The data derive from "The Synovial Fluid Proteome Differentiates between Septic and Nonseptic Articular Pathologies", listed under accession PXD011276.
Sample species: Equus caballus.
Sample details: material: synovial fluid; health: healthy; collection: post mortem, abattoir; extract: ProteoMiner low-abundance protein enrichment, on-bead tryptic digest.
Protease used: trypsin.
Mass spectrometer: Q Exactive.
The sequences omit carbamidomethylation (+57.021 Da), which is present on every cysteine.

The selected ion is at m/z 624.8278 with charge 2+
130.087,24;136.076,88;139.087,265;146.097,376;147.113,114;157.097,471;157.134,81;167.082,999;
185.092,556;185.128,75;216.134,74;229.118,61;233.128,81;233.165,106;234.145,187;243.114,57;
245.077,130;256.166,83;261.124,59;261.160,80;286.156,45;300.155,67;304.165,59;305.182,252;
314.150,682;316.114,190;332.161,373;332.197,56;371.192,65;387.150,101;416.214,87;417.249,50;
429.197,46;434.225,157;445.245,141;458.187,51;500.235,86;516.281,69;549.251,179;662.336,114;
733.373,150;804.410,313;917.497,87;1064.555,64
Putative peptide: SMLLAAQQVCK [secure]
Modifications: only the fixed ones | Error: +3.5 ppm | Share of listed intensity explained: 30% | Bonds covered: 5 of 10 | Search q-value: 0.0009
Assignments:
130.09: y1-NH3
147.11: y1
256.17: LAA internal
304.17: a3
314.15: b3-H2O
332.16: b3
445.25: b4
516.28: b5
662.34: y5
733.37: y6
804.41: y7
917.50: y8